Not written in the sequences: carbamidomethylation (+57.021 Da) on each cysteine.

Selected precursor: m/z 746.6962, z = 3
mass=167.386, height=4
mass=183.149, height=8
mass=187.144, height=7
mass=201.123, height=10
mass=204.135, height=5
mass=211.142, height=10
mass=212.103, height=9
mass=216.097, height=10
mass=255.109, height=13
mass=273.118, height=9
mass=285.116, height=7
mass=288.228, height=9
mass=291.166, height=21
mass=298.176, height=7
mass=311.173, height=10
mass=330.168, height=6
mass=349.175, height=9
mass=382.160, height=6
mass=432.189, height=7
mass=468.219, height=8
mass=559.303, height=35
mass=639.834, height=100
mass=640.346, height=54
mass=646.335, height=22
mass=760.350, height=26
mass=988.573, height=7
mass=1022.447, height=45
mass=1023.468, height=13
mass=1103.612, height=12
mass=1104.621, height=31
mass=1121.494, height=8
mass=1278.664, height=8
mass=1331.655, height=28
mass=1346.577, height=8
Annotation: 216.097 b2+, 285.116 b3-H2O+, 298.176 int. SPL, 349.175 y3+, 432.189 b4-H2O+, 468.219 y8++, 559.303 y5+, 646.335 y6+, 760.350 b7+, 1022.447 y9+, 1121.494 y10+, 1331.655 y12+
Call: SQSFPNVFPLVSCESPLSDK
Posterior probability: 0.90
Mods: only the fixed ones; Calculated mass: 2237.0674 Da; Neutral mass: 2237.067 Da

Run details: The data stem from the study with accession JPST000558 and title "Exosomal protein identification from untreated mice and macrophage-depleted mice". Sample organism: Mus musculus. The sample: material: plasma-derived exosomes; treatment: untreated. Enzyme used for proteolysis: trypsin. The measurements were made on Q Exactive.